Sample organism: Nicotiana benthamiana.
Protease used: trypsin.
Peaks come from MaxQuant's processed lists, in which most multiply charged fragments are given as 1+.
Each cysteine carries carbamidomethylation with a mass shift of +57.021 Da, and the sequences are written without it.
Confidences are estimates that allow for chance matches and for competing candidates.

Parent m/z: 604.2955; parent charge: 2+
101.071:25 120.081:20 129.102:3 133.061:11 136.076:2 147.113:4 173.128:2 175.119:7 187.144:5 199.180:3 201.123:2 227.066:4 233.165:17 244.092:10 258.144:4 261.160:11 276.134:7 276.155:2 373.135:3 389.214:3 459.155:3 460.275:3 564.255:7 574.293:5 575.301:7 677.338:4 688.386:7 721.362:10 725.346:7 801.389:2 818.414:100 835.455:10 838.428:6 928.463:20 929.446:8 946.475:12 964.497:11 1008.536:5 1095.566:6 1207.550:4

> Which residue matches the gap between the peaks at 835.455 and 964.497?
The gap amounts to 129.042; the matching residue is glutamate (E) at residue mass 129.043.

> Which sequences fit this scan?
DQEFLDAIEK, 0.99

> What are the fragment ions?
Q immonium	101.07
F immonium	120.08
y(1)-18	129.10
y(1)	147.11
b(2)-17	227.07
internal FL-28	233.17
b(2)	244.09
y(2)-18	258.14
internal FL	261.16
y(2)	276.16
b(3)	373.14
y(4)	460.28
y(5)	575.30
y(6)	688.39
y(7)	835.46
y(8)	964.50